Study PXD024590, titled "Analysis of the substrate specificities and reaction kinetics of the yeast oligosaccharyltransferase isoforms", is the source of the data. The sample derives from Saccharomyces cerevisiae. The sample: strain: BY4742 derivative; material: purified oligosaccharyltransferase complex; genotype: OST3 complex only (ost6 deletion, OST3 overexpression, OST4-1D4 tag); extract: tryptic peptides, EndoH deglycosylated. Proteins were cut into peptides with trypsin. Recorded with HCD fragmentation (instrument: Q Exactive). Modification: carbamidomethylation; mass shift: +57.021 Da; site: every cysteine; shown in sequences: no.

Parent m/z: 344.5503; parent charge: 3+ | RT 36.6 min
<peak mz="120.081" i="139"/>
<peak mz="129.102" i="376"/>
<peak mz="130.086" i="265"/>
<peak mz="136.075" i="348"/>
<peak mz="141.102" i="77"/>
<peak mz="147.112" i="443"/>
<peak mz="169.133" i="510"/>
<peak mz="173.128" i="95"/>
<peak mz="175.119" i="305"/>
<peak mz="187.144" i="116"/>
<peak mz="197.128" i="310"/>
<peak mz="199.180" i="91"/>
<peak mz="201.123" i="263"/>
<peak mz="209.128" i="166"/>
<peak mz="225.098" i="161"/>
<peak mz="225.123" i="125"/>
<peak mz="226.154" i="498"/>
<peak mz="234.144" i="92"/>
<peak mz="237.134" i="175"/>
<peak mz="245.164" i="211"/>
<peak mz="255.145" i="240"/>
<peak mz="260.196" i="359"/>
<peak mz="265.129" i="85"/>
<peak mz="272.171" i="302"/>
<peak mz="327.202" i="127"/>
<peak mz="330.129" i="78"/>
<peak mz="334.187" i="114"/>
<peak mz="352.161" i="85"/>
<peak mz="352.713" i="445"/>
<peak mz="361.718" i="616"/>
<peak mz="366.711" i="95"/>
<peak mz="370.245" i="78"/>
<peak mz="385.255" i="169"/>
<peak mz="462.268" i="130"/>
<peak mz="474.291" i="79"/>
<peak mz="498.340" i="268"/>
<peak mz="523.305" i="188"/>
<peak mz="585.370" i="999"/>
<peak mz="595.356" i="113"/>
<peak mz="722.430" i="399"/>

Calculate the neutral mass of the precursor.
With 1.00728 as the proton mass, (m/z − 1.00728) × 3 = 1030.629 Da.

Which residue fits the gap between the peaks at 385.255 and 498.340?
With a residue mass of 113.084, leucine or isoleucine (L/I) matches the gap of 113.085.

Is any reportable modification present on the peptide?
Negative.

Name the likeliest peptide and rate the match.
IPVHSIIPR (0.99)

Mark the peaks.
{"585.370": "y5", "361.718": "y6(2+)", "352.713": "y6-H2O(2+)", "722.430": "y6", "175.119": "y1", "272.171": "y2", "498.340": "y4", "255.145": "y2-NH3", "385.255": "y3", "334.187": "int. PVH"}

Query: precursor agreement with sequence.
Calc. m/z 344.5502, error +0.3 ppm.

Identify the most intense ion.
You are looking at y5 at m/z 585.370, which corresponds to the last 5 residues (SIIPR), charge 1+.

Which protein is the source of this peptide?
Ubiquitin carboxyl-terminal hydrolase 3 (UBP3, Q01477), residues 452 to 460.

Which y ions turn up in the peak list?
y1, y2, y3, y4, y5 and y6.